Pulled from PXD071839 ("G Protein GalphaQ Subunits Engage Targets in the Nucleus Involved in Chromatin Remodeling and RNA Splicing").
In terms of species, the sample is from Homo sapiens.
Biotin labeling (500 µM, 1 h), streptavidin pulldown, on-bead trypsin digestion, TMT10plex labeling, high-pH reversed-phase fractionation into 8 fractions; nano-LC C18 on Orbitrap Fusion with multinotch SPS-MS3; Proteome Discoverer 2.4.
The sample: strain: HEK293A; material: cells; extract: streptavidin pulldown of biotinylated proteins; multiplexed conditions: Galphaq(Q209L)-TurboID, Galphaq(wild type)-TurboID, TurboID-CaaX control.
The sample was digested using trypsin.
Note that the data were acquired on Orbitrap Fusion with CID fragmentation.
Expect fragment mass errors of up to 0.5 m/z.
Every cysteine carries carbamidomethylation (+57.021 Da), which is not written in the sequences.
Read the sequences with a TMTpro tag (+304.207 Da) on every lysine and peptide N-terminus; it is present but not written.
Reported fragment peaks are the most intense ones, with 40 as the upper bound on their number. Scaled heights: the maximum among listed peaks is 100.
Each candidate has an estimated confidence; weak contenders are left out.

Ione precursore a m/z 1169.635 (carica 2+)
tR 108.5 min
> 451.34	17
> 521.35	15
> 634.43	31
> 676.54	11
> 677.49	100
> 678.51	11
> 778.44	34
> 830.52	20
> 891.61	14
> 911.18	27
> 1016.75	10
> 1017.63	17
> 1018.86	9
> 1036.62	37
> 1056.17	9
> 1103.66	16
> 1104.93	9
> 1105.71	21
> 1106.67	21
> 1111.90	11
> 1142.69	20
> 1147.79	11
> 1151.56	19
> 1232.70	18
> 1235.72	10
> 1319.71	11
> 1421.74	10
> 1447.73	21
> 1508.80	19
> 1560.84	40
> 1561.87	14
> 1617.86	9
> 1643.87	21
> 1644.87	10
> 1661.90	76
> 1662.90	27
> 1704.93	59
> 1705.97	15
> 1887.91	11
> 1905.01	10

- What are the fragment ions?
  y1 = 451.34, y3 = 677.49, y4 = 778.44, y5 = 891.61, y7 = 1106.67, y8 = 1235.72, y10 = 1421.74, y11 = 1508.80, y13 = 1704.93, y15 = 1905.01, b2 = 521.35, b3 = 634.43, b5 = 830.52, b8 = 1103.66, b9 = 1232.70, b10 = 1319.71, b11 = 1447.73, b12 = 1560.84, b13 = 1661.90, b15 = 1887.91, b13-H2O = 1643.87, y3 13C = 678.51, b12 13C = 1561.87, b13 13C = 1662.90, y13 13C = 1705.97

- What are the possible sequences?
  ESLPVSGEESQLTPEK, 99%

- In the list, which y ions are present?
  y1, y3, y4, y5, y7, y8, y10, y11, y13 and y15.